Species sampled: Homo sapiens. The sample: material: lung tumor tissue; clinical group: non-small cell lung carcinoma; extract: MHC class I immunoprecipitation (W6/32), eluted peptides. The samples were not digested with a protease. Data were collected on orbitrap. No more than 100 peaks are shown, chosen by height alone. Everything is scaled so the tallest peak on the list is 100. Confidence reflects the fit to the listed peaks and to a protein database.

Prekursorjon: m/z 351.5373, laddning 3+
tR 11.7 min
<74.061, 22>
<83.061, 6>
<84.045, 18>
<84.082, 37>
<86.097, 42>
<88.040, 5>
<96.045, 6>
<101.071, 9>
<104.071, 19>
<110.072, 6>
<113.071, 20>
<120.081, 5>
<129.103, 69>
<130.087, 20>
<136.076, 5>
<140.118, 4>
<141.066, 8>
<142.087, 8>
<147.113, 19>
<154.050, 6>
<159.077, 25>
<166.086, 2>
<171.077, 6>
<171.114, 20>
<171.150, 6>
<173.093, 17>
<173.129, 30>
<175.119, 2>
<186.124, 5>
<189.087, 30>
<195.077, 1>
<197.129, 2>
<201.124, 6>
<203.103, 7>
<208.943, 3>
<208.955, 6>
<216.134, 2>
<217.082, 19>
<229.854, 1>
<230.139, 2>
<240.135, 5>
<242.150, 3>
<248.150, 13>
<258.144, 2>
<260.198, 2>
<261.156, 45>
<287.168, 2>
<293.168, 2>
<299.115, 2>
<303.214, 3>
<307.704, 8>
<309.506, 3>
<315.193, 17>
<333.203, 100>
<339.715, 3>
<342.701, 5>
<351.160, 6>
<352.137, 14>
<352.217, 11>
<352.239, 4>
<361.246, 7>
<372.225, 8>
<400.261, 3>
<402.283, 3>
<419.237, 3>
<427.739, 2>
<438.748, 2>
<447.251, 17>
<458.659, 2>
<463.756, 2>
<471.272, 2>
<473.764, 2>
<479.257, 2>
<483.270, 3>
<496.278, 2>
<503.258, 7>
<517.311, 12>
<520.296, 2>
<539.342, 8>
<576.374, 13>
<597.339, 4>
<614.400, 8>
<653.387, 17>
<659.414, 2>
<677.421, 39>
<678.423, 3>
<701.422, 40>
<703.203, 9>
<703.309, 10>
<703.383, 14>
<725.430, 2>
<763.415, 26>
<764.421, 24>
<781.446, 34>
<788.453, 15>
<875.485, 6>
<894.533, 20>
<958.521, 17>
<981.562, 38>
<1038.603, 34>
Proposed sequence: ASIQNHVRK (confident, 99%)
Modified residues: none
Molecular formula: C44H77N17O13
Theoretical neutral mass: 1051.5887 Da
Precursor mass error: +1.3 ppm
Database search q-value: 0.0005
Protein: EF-hand domain-containing protein 1 (EFHC1, Q5JVL4)
Protein positions: 529-537
Observed mass: 1051.590 Da
Explained peaks: y1 147.113; y1 2+ 74.061; y2 303.214; y3 402.283; y4 539.342; y5 653.387; y6 781.446; y7 894.533; y8 981.562; b2 159.077; y1-H2O 129.103; y1-NH3 130.087; b2-H2O 141.066; imm(Q-NH3) 84.045; imm(K-NH3) 84.082; imm(L/I) 86.097; imm(Q) 101.071; imm(H) 110.072